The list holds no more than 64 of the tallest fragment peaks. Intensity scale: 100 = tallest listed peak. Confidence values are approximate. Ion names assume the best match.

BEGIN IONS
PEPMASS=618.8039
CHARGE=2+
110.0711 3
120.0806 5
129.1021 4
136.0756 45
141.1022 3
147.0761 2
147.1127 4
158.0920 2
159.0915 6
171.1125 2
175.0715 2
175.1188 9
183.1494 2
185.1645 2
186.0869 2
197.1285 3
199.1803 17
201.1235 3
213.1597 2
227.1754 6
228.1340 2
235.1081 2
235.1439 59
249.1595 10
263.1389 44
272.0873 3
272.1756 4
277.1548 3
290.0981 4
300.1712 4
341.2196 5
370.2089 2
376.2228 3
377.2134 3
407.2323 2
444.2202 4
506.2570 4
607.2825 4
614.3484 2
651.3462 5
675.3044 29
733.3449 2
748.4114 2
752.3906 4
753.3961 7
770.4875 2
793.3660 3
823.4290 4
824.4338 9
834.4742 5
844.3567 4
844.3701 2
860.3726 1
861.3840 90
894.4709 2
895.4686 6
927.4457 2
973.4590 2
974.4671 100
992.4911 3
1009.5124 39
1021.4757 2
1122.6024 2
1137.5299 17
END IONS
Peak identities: -
Candidate sequences: no reliable match
Precursor neutral mass: 1235.593 Da

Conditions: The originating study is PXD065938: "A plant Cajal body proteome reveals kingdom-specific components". The biological source of the sample is Nicotiana benthamiana. Sample details: material: leaf nuclear fractions and isolated Cajal bodies; extract: fluorescence-activated sorted nuclei and particles, crosslink reversed; method: label-free, Orbitrap Exploris 480, top20 HCD; pooled peak list. The proteins had been digested by trypsin. Peaks come from MaxQuant's processed lists, in which most multiply charged fragments are given as 1+.